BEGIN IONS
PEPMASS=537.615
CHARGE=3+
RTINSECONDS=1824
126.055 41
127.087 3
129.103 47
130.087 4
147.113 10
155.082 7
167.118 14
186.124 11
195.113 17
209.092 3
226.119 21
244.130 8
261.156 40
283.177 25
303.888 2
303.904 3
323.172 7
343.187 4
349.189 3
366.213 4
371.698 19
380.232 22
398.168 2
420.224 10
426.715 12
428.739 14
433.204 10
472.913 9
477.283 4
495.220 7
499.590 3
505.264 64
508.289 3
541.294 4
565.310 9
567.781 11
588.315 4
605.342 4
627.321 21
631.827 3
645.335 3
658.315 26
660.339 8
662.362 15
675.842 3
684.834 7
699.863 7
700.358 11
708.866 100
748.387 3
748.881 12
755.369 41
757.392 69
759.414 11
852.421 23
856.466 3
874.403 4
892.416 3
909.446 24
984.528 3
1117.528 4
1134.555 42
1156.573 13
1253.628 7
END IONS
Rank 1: PPPGKPQGPPPQGDNK (confidence 99%)
Protein: Basic salivary proline-rich protein 2 (PRB2, P02812); Organism: Homo sapiens; Measured neutral mass: 1609.823 Da
Fragment ions: 127.09 [internal PG-CO], 129.10 [y1-H2O], 130.09 [y1-NH3], 147.11 [y1], 155.08 [internal PG], 167.12 [a2], 186.12 [internal GK], 195.11 [b2], 226.12 [internal PQ], 244.13 [y2-NH3], 261.16 [y2], 283.18 [internal PGK], 323.17 [internal PPQ], 343.19 [b7-NH3²⁺], 349.19 [b4], 371.70 [b8-NH3²⁺], 380.23 [internal PPGK], 398.17 [internal PQGD], 420.22 [b9-NH3²⁺], 426.72 [y8²⁺], 428.74 [b9²⁺], 433.20 [y4], 472.91 [y14³⁺], 477.28 [b5], 495.22 [internal PPQGD], 505.26 [y15³⁺], 508.29 [internal PGKPQ], 565.31 [internal PGKPQG], 567.78 [y11²⁺], 605.34 [internal PPGKPQ], 631.83 [y12²⁺], 658.32 [y6], 660.34 [y13²⁺], 675.84 [b14²⁺], 699.86 [y14-H2O²⁺], 700.36 [y14-NH3²⁺], 708.87 [y14²⁺], 748.39 [y15-H2O²⁺], 748.88 [y15-NH3²⁺], 755.37 [y7], 757.39 [y15²⁺], 759.41 [b8], 852.42 [y8], 856.47 [b9], 892.42 [y9-NH3], 909.45 [y9], 1117.53 [y11-NH3], 1134.56 [y11]

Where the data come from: Sample organism: Homo sapiens. Sample details: material: stimulated saliva; extract: LysC and trypsin digest; method: nano-LC C18 reversed phase, Q Exactive HF, top12 DDA HCD. The technique used to fragment the peptides was HCD.